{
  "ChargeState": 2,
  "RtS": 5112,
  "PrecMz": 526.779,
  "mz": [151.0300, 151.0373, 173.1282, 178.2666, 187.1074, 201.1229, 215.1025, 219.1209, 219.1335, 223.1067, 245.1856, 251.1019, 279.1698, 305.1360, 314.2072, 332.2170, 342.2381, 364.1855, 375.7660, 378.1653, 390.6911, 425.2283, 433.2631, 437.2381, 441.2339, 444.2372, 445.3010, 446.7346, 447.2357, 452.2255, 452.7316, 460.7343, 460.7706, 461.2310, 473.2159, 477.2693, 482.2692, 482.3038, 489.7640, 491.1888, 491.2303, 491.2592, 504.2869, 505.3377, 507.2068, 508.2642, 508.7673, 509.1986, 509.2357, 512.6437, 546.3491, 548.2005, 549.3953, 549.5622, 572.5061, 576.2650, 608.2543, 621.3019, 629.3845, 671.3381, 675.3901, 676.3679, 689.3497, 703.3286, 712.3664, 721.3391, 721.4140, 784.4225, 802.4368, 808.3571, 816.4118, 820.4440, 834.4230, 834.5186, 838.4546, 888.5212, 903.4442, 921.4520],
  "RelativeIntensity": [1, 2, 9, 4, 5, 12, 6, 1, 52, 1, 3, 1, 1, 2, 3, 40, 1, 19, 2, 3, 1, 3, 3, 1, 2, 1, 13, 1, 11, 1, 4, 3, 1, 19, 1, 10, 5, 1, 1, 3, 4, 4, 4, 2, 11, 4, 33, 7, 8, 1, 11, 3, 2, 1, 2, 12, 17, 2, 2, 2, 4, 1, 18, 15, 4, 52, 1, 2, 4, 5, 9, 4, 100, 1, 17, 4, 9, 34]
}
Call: DVYETIISI
Chance of being right: 99%
PTMs: none; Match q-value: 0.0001; Protein: Zinc finger protein 407 (ZNF407, Q9C0G0); Residues: 1335-1343; Species: Homo sapiens; Observed mass: 1051.543 Da; Stretches of unproven order: D1-V2
Fragment annotation: 187.1074 a(2), 201.1229 y(2)-H2O, 215.1025 b(2), 219.1335 y(2), 314.2072 y(3)-H2O, 332.2170 y(3), 378.1653 b(3), 445.3010 y(4), 507.2068 b(4), 546.3491 y(5), 608.2543 b(5), 675.3901 y(6), 703.3286 b(6)-H2O, 721.3391 b(6), 816.4118 b(7)-H2O, 820.4440 y(7)-H2O, 834.4230 b(7), 838.4546 y(7), 903.4442 b(8)-H2O, 921.4520 b(8)

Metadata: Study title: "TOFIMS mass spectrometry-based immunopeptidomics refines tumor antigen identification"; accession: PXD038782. The sample analysed here came from Homo sapiens. Sample conditions: extract: HLA ligand immunoaffinity purification; method: Orbitrap Fusion Lumos DDA. The peptides went into the measurement without being digested by a protease. The experiment used CID for fragmentation.